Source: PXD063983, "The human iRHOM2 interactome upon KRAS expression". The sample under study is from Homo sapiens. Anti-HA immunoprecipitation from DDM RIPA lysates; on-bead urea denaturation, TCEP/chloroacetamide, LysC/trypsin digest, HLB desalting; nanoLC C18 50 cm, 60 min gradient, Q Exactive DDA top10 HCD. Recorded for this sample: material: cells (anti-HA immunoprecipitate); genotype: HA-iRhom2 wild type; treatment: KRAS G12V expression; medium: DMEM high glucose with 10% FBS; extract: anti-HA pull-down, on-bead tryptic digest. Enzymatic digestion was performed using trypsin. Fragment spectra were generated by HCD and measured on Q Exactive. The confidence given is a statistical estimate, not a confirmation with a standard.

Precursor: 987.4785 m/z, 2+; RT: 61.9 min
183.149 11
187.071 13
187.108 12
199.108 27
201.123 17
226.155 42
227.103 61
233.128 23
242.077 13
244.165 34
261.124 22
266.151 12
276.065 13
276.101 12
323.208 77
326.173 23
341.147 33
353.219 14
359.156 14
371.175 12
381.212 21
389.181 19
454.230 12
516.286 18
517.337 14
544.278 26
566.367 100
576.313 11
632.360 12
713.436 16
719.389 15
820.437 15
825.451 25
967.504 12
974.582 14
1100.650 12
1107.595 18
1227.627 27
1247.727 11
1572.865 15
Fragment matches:
mz,ion
517.337,y5+
632.360,y6+ +N[Deamidated]
719.389,y7+ +S
820.437,y8+ +T
967.504,y9+ +F
1227.627,y11+ +PY
187.071,b2+ +DA
359.156,b4+ +AT
341.147,b4-H2O+
454.230,b5-H2O+
Putative peptide: DAATIM[Oxidation]QPYFTSN[Deamidated]GLVTK
Assignment confidence: 0.90
Calculated monoisotopic mass: 1972.9452 Da; Mass error: -1.4 ppm; Intensity explained: 19%; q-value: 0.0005; Measured neutral mass: 1972.942 Da; Order not shown by the fragments: D1-A2, A3-T4, I5-Q7, P8-Y9, G14-K18